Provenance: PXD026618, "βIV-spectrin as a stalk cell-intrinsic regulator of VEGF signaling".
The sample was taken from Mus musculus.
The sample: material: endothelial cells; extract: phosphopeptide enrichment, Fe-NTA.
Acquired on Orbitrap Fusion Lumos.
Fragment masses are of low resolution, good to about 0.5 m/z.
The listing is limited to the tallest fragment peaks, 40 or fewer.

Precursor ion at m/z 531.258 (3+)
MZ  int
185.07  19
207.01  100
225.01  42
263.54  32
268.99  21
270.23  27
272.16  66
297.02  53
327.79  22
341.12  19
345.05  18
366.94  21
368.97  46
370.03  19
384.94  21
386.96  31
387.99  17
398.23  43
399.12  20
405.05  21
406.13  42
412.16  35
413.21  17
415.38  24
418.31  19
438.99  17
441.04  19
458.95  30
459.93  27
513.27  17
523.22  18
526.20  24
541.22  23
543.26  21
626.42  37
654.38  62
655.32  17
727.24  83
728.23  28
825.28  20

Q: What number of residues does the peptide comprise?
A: The peptide is 13 residues long.

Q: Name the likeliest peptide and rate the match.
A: {"RIQQQLGEEAS[Phospho]PR": "99%"}

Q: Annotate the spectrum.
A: 263.54 -> b4(2+); 270.23 -> b2; 272.16 -> y2; 327.79 -> b5(2+); 341.12 -> y3-98; 384.94 -> y6(2+); 398.23 -> b3; 526.20 -> b4; 541.22 -> y5-98; 654.38 -> b5; 655.32 -> b5 isotope; 825.28 -> y7

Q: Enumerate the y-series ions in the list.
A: y2, y6 and y7.

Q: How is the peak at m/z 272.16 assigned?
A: What appears at m/z 272.16 is y2, namely the last 2 residues (PR), charge 1+.

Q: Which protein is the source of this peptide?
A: Rho guanine nucleotide exchange factor 40 (Arhgef40, Q3UPH7), residues 949 to 961.